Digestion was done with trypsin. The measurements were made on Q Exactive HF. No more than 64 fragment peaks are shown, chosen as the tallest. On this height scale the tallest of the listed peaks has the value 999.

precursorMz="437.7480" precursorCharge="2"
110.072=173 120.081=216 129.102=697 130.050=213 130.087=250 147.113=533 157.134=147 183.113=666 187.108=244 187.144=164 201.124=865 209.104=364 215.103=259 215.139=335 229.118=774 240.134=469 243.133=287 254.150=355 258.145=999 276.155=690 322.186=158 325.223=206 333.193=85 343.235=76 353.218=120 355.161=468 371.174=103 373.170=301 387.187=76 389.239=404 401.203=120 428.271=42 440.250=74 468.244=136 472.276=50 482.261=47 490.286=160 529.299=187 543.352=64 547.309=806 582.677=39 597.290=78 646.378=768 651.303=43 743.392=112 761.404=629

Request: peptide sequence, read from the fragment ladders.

Charge 2+ and m/z 437.7480 put the neutral mass of the precursor at 873.481 Da.

y series read C-terminus first; origin at water plus a proton (19.018):
y1 147.113: +128.095 = K
y2 276.155: +129.042 = E
y3 389.239: +113.084 = L/I
y4 490.286: +101.047 = T
y5 547.309: +57.023 = G
y6 646.378: +99.069 = V
y7 761.404: +115.026 = D
Last y ion to whole peptide (MH+): 113.08 = L/I

The match is LDVGTIEK (calculated mass 873.481 Da). The steps do not tell L from I, so the letters chosen there are not shown by the ladders.

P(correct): 0.99
Peak labels: 129.102 y1-H2O, 130.087 y1-NH3, 147.113 y1, 187.108 DV-CO internal, 187.144 TI-CO internal, 201.124 a2, 215.103 DV internal, 215.139 TI internal, 229.118 b2, 243.133 IE internal, 258.145 y2-H2O, 276.155 y2, 373.170 DVGT internal, 389.239 y3, 401.203 GTIE internal, 468.244 b5-H2O, 472.276 y4-H2O, 490.286 y4, 529.299 y5-H2O, 547.309 y5, 646.378 y6, 743.392 y7-H2O, 761.404 y7